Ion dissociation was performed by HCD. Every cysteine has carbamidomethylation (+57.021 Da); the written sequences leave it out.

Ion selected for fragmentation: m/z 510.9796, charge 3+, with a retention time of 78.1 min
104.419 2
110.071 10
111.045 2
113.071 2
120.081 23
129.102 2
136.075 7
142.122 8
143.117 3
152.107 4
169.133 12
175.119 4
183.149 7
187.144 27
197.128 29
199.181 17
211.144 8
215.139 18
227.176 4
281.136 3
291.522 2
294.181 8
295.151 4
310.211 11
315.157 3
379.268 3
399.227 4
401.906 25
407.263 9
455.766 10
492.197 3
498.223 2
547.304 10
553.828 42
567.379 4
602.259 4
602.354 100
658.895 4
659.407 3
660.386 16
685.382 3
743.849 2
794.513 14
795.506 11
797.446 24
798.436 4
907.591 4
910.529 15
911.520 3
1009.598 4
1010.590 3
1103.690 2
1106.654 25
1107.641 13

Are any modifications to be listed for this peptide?
None.

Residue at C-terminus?
Arginine (R).

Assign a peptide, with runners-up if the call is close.
* LTLPPVLHLQLMR - 0.99

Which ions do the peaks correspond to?
imm H at 110.071, y1 at 175.119, internal LP-CO at 183.149, a2 at 187.144, b2-H2O at 197.128, internal LP at 211.144, b2 at 215.139, internal PPV at 294.181, b3-H2O at 310.211, y6^2 at 399.227, y10^3 at 401.906, b4-H2O at 407.263, y7^2 at 455.766, y4 at 547.304, y9^2 at 553.828, y10^2 at 602.354, y11^2 at 658.895, y5 at 660.386, y6 at 797.446, y7 at 910.529, y8 at 1009.598, y9 at 1106.654